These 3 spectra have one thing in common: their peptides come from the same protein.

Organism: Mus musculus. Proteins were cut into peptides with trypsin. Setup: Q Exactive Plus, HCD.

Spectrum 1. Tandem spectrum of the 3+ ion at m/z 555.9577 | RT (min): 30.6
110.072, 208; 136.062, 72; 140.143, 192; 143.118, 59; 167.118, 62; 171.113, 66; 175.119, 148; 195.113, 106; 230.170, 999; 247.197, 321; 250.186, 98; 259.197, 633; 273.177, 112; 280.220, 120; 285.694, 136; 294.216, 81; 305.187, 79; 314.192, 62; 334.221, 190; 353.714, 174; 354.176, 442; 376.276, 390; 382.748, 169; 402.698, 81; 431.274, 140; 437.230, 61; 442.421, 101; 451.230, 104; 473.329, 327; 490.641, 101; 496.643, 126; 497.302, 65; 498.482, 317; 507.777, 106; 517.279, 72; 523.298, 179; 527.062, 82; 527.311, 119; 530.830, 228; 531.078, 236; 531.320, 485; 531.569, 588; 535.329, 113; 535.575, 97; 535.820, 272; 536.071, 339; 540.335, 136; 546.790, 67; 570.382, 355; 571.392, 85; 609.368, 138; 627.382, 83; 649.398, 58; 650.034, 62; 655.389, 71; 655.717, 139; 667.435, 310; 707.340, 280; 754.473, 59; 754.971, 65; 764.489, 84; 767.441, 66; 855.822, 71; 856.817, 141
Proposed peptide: (tmt)-RT(ph)AS(ph)PPPPPK(tmt) (99%)
Fragment assignments: 230.170 whole tag, 285.694 y(3)^2, 334.221 y(4)^2, 354.176 b(4)-98^2, 376.276 y(1), 382.748 y(5)^2, 431.274 y(6)^2, 451.230 b(6)-98^2, 473.329 y(2), 523.298 precursor-98^3, 570.382 y(3), 667.435 y(4), 707.340 b(4)-98, 764.489 y(5)

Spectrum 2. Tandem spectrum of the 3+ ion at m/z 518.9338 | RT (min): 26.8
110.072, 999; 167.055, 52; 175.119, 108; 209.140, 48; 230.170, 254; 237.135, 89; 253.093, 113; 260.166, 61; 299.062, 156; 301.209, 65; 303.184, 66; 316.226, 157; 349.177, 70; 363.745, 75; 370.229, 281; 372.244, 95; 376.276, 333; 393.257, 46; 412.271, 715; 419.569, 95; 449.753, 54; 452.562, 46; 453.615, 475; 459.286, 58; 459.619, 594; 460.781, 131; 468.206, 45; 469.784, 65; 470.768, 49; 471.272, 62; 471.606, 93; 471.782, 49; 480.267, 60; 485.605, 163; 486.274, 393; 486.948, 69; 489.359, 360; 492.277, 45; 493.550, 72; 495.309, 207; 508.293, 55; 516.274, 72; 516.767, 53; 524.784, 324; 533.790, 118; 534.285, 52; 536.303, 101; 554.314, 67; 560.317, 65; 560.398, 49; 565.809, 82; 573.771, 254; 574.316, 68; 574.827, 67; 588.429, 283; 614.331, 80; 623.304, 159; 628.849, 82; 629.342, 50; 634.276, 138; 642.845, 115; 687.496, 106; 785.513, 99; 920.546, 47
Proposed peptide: (tmt)-AS(ph)PS(ph)PPPK(tmt)R (98%)
Fragment assignments: 175.119 y(1), 230.170 whole tag, 301.209 b(1), 363.745 y(4)^2, 370.229 b(2)-98, 412.271 y(5)^2, 468.206 b(2), 486.274 precursor-98^3, 495.309 y(7)-98^2, 634.276 b(4)-98

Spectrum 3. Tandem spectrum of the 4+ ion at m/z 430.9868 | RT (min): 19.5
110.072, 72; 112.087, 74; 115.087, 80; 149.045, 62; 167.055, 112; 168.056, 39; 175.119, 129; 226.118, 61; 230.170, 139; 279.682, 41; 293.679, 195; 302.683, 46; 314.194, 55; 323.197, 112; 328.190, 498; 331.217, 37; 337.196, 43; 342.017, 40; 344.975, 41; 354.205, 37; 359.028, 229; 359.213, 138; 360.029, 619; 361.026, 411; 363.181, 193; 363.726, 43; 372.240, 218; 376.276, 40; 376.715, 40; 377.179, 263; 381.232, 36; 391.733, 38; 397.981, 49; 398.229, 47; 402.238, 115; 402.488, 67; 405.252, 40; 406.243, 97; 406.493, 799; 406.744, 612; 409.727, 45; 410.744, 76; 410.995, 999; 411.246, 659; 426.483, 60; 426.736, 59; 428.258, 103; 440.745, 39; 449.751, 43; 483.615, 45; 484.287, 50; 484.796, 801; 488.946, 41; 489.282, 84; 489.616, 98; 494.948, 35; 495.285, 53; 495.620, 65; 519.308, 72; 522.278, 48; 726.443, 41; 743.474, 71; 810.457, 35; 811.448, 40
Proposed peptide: (tmt)-EARS(ph)PQPNK(tmt)R (99%)
Fragment assignments: 112.087 immonium R-17, 175.119 y(1), 230.170 whole tag, 293.679 b(3)^2, 328.190 b(4)-98^2, 331.217 a(1), 359.213 b(1), 363.726 y(4)-17^2, 372.240 y(4)^2, 376.715 b(5)-98^2, 377.179 b(4)^2, 406.493 precursor-98^4, 406.744 precursor-98^4 M+1, 426.483 precursor-18^4, 426.736 precursor-18^4 M+1, 440.745 b(6)-98^2, 484.796 y(6)^2, 519.308 y(7)-98^2, 726.443 y(4)-17, 743.474 y(4)

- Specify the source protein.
  Serine/arginine repetitive matrix protein 1 (Srrm1, Q52KI8).

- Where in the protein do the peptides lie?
  RTASPPPPPK (632-641), ASPSPPPKR (644-652), EARSPQPNKR (691-700).

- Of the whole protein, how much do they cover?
  Out of 946 residues, 29; that is 3%.